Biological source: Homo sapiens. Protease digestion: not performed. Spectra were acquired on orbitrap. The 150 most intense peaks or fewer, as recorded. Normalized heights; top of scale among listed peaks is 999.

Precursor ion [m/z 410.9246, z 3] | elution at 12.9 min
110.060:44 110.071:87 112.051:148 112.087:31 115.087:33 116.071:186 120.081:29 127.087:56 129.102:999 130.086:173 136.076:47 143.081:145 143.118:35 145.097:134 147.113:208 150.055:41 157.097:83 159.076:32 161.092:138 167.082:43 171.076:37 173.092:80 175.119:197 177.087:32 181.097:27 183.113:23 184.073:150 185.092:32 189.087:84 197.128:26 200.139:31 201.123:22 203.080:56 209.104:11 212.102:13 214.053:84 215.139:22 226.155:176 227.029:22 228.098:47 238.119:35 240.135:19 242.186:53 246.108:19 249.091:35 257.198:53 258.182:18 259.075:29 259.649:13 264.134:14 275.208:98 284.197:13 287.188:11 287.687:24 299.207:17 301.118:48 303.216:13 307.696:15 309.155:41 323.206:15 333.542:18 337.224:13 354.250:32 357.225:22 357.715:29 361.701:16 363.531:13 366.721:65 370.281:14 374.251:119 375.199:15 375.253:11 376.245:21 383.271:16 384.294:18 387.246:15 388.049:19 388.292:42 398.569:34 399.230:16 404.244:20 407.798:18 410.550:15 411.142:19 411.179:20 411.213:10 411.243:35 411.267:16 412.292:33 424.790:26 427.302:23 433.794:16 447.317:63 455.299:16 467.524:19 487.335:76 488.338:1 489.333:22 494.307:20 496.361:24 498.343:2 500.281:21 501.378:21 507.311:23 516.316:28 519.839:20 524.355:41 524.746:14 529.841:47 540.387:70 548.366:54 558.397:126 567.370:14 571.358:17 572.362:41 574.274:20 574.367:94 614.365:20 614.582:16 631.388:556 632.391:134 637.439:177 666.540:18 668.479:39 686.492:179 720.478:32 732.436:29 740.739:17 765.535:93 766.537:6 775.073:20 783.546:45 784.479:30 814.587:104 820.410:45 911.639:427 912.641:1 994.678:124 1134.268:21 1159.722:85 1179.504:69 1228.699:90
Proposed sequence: ATM(+15.99)PKKGILKK (confidence 0.99)
Modified residues: oxidation on M3
Elemental formula: C55H103N15O14S
Precursor error: -0.8 ppm
Share of listed intensity explained: 39%
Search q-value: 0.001
Protein match: NUAK family SNF1-like kinase 1 (NUAK1, O60285)
Position in protein: 460-470
Protein's organism: Homo sapiens
Measured neutral mass: 1229.752 Da
Order taken from the database: none
Marked peaks: 129.102 [y1-H2O], 130.086 [y1-NH3], 145.097 [a2], 147.113 [y1], 173.092 [b2], 257.198 [y2-H2O], 258.182 [y2-NH3], 264.134 [b5-H2O(2+)], 275.208 [y2], 284.197 [int. GIL], 299.207 [int. KGI], 354.250 [int. PKK], 370.281 [y3-H2O], 387.246 [y10(3+)], 388.292 [y3], 407.798 [y7(2+)], 412.292 [int. KGIL], 427.302 [int. KKGI], 501.378 [y4], 524.355 [int. PKKGI], 529.841 [y9(2+)], 558.397 [y5], 571.358 [y10-H2O(2+)], 637.439 [int. PKKGIL], 686.492 [y6], 814.587 [y7], 911.639 [y8], 912.641 [y8 M+1], 994.678 [y9-CH4SO], 1159.722 [y10]